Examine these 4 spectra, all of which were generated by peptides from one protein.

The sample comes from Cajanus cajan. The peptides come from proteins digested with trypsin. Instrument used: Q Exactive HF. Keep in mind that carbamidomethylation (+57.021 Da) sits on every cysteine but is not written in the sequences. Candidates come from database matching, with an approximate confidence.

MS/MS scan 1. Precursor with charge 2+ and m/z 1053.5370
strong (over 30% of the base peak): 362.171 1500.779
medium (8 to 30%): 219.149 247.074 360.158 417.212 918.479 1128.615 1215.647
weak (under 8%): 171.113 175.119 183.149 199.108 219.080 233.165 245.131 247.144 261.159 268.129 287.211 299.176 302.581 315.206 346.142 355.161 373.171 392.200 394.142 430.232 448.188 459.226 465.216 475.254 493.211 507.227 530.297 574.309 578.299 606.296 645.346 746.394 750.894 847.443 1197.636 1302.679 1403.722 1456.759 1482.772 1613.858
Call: FVDMLPTSSPIATTAWNVR [99%]
Matched peaks: y14 (1500.779), b3 (362.171), y10 (1128.615), internal DML (360.158), y11 (1215.647), internal DM (247.074), y8 (918.479), a2 (219.149), y12 (1302.679), b2 (247.144), y7 (847.443), y14-H2O (1482.772), b4 (493.211), y13 (1403.722), internal VDM (346.142), y6 (746.394), a4 (465.216), y15 (1613.858), a5 (578.299), internal DM-CO (219.080), y1 (175.119), internal ML (245.131), y5 (645.346), y14^2 (750.894), internal VDML (459.226), internal PT (199.108), internal PT-CO (171.113), y4 (574.309), b5 (606.296), y11-H2O (1197.636), internal PTSS (373.171)

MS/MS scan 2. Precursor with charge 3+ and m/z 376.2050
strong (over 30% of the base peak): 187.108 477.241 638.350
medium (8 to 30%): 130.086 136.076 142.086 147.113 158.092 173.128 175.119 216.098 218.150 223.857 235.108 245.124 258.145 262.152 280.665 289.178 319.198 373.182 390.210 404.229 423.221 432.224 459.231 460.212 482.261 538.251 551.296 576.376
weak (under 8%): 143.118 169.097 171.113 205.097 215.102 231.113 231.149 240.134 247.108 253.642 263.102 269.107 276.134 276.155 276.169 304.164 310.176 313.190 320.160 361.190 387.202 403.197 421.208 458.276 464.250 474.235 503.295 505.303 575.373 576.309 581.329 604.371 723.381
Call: FKQFVSQSR [99%]
Matched peaks: y4 (477.241), y1 (175.119), y2 (262.152), y3 (390.210), b3 (404.229), y1-NH3 (158.092), y2-NH3 (245.124), b4 (551.296), y3-NH3 (373.182), y4-H2O (459.231), y4-NH3 (460.212), b2 (276.169), y5 (576.309), b4^2 (276.155), internal KQFV (503.295), b3-NH3 (387.202), y6 (723.381)

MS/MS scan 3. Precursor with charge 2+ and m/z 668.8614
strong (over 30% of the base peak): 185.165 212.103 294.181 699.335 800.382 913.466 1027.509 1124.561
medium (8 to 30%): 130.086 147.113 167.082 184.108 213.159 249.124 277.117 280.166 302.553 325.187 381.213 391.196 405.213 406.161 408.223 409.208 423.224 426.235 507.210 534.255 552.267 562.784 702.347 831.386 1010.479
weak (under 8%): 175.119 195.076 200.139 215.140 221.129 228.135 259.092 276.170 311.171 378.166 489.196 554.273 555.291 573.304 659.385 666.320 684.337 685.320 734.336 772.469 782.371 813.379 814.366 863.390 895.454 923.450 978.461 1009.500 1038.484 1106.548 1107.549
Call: VIPNLTFEEFK [99%]
Matched peaks: internal PN (212.103), a2 (185.165), y6 (800.382), y7 (913.466), y9 (1124.561), y8 (1027.509), y5 (699.335), y2 (294.181), internal IPN (325.187), y4 (552.267), y9^2 (562.784), y3 (423.224), internal FEE (406.161), y3-H2O (405.213), y1 (147.113), internal PN-CO (184.108), internal FE (277.117), b2 (213.159), internal TF (249.124), internal PNLT (426.235), y8-NH3 (1010.479), y1-NH3 (130.086), internal PNLTFE (702.347), y4-H2O (534.255), internal TFEE (507.210), internal EE (259.092), internal TFE (378.166), internal NL-CO (200.139), internal NL (228.135), y2-H2O (276.170), y9-NH3^2 (554.273), internal TF-CO (221.129), y6-H2O (782.371), internal LT (215.140), y9-H2O (1106.548), y8-H2O (1009.500), y7-H2O (895.454), internal PNLTF (573.304)

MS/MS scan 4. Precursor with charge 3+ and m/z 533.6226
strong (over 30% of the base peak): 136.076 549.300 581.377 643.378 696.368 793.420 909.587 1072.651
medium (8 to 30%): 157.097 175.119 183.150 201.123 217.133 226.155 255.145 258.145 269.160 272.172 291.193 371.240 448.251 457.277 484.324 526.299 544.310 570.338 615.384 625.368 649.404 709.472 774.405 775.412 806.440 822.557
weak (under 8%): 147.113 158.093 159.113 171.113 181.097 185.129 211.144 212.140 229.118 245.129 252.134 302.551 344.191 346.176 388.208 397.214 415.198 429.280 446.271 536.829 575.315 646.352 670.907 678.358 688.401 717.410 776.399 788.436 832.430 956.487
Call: KTGGISVYPFTSSVR [99%]
Matched peaks: y7 (793.420), imm(Y) (136.076), y5 (549.300), y6 (696.368), b7 (643.378), y1 (175.119), internal PF-CO (217.133), b8 (806.440), y4 (448.251), internal IS (201.123), a7 (615.384), b6-H2O (526.299), y7-H2O (775.412), b3-H2O (269.160), b7-H2O (625.368), b6 (544.310), b5 (457.277), internal GIS (258.145), internal PF (245.129), y6-H2O (678.358), y1-NH3 (158.093), y7-NH3 (776.399), internal PFT (346.176), internal GI (171.113), y8 (956.487), y7^2 (397.214), y7-H2O^2 (388.208), a5 (429.280), b2-H2O (212.140), b8-H2O (788.436), b4 (344.191)

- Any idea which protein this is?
  Peptidase M16C associated domain-containing protein (KK1_033364, A0A151RRD0).

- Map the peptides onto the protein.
  VIPNLTFEEFK (310-320), KTGGISVYPFTSSVR (717-731), FKQFVSQSR (773-781), FVDMLPTSSPIATTAWNVR (875-893).

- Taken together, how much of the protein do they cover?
  They account for 54 of the protein's 1091 residues (5%).